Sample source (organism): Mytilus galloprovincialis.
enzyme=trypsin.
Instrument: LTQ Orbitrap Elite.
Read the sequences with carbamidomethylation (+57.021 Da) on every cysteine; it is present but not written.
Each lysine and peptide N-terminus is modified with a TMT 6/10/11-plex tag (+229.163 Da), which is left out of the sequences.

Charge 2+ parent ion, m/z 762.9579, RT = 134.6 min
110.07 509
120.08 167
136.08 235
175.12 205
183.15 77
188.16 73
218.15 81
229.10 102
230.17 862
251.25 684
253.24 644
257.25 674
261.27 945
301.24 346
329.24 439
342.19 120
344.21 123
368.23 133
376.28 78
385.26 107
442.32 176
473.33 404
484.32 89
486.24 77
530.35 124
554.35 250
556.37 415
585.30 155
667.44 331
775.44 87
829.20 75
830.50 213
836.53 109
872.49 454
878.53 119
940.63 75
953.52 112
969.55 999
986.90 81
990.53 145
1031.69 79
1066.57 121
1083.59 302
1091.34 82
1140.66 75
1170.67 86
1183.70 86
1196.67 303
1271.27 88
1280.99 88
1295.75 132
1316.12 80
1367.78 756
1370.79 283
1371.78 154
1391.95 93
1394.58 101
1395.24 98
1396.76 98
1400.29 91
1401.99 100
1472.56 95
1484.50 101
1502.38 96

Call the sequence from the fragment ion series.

The precursor appears at m/z 762.9579 with charge 2+; its neutral mass is 1523.901 Da.

Start at 19.018 (water plus a proton) and follow the y series from the C-terminus:
y1 175.12: +156.10 = R
y3 385.26: +210.14 = possibly L/I + P (order not shown)
y4 484.32: +99.06 = V
y? 775.44: +291.12 = possibly Q + Y (order not shown)
y? 872.49: +97.05 = P
y? 969.55: +97.06 = P
y? 1083.59: +114.04 = N
y? 1196.67: +113.08 = L/I
Subtracting the last y ion from MH+: 328.24 = V with the terminal +229.16

From the N-terminus, the b series, with one proton (1.007) as its origin:
b1 329.24: +328.23 = V with the terminal +229.16
b2 442.32: +113.08 = L/I
b3 556.37: +114.05 = N
b? 878.53: +322.16 = residues not identified by this step
b? 1140.66: +262.13 = possibly V + Y (order not shown)
The last b ion falls 366.24 short of MH+ minus water, which corresponds to residues not identified by this step

Between the cleavages of b 878.53 and y 775.44, by the precursor mass: 128.05 = possibly Q, or A + G (order not shown)
Between the cleavages of b 878.53 and y 484.32, by the precursor mass: 163.07 = Y

These singly charged ions give only part of the sequence: VLNPP<128.05>YV<210.14>R. Read L as L or I.

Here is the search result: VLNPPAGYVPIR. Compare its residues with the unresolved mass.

AG accounts for the 128.05 gap (calc. 128.059).
PI accounts for the 210.14 gap (calc. 210.137).
The peptide's calculated mass is 1523.903 Da.

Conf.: high, 99%
Interpreted peaks: immonium Y 136.08 | y1+ 175.12 | tag ion 230.17 | a1+ 301.24 | b1+ 329.24 | y3-NH3+ 368.23 | y3+ 385.26 | b2+ 442.32 | y4+ 484.32 | int PPAGY 486.24 | b3+ 556.37 | int PPAGYV 585.30 | y7+ 775.44 | y8+ 872.49 | b7+ 878.53 | y9+ 969.55 | y10-NH3+ 1066.57 | y10+ 1083.59 | b9+ 1140.66 | y11+ 1196.67
Probable second peptide in the scan: NPLIYCHFAQGIGDPK (3+, m/z 763.41): y1+ 376.28 | y2+ 473.33 | b3+ 554.35 | b4+ 667.44 | b5+ 830.50 | b6+ 990.53